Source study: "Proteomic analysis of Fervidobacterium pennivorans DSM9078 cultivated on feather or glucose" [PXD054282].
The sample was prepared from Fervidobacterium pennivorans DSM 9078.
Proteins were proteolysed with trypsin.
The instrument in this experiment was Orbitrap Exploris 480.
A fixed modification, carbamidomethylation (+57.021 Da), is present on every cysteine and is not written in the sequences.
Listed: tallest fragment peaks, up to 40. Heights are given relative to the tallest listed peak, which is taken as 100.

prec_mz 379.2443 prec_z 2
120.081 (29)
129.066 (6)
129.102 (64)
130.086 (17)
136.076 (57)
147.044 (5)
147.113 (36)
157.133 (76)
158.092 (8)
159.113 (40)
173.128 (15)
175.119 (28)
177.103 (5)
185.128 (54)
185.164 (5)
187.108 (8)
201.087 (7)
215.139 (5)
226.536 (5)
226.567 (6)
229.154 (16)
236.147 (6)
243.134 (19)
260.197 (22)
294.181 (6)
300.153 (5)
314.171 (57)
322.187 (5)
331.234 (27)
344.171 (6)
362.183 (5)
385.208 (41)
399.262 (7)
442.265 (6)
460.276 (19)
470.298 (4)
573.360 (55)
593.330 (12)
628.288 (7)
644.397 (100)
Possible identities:
- IALEAIK (favoured, 75%)
- IAIEAIK (outside chance, 25%)
The I/L forms fit the peaks equally well.
Peak assignments for the leading candidate: 129.102 [y1-18]; 130.086 [y1-17]; 147.113 [y1]; 157.133 [a2]; 185.128 [b2]; 201.087 [int(EA)]; 215.139 [int(LE-28)]; 243.134 [int(LE)]; 260.197 [y2]; 314.171 [int(ALE)]; 331.234 [y3]; 385.208 [int(ALEA)]; 442.265 [y4-18]; 460.276 [y4]; 573.360 [y5]; 644.397 [y6]